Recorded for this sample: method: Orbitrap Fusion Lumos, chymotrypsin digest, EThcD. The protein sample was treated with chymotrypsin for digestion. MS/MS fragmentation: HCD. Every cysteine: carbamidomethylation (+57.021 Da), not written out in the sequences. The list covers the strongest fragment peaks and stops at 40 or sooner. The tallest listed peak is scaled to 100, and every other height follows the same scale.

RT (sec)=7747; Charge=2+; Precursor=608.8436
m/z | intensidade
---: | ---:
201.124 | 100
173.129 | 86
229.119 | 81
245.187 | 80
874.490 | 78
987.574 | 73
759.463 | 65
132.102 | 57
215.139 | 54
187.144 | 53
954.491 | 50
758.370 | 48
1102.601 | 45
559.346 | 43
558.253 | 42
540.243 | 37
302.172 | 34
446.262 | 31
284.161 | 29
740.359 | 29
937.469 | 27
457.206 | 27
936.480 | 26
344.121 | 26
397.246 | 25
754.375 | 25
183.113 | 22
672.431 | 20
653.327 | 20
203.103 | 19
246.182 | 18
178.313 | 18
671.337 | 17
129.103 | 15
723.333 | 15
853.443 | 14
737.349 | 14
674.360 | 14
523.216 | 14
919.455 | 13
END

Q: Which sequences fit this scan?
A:
- SLTINNDITLL | 99%

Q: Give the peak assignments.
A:
  132.10 y1
  173.13 a2
  183.11 b2-H2O
  201.12 b2
  245.19 y2
  284.16 b3-H2O
  302.17 b3
  344.12 internal NND
  397.25 b4-H2O
  457.21 internal INND
  740.36 b7-H2O
  758.37 b7
  853.44 b8-H2O
  954.49 b9-H2O

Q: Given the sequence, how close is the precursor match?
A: m/z calculated: 608.8428. Resulting error: +1.3 ppm.

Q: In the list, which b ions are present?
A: b2, b3 and b7.